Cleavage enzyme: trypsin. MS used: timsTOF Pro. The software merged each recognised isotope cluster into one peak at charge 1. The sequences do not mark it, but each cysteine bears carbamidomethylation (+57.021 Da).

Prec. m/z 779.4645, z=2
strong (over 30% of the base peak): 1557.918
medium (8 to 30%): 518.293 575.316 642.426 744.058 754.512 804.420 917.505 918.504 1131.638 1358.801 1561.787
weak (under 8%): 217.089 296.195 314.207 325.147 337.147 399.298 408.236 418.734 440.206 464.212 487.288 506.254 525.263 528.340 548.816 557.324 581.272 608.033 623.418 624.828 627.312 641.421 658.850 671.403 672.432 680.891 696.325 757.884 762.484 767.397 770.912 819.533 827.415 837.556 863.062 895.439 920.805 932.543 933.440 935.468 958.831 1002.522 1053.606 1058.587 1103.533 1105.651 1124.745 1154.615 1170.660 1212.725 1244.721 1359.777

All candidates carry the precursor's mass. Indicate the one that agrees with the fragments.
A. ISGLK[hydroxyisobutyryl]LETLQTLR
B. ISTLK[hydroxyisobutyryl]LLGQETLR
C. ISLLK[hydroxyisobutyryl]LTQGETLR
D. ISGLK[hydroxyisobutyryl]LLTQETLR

Candidate C, ISLLK[hydroxyisobutyryl]LTQGETLR. Number of matched b and y ions: 1 for A, 1 for B, 9 for C and 2 for D.

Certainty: highly likely, 90%
Matched peaks: 1557.918 is p, 1131.638 is y9, 804.420 is y7, 575.316 is y5, 917.505 is y8, 754.512 is b6, 518.293 is y4, 623.418 is b5-H2O, 641.421 is b5, 528.340 is internal SLLK[hydroxyisobutyryl], 314.207 is b3, 296.195 is b3-H2O, 1244.721 is y10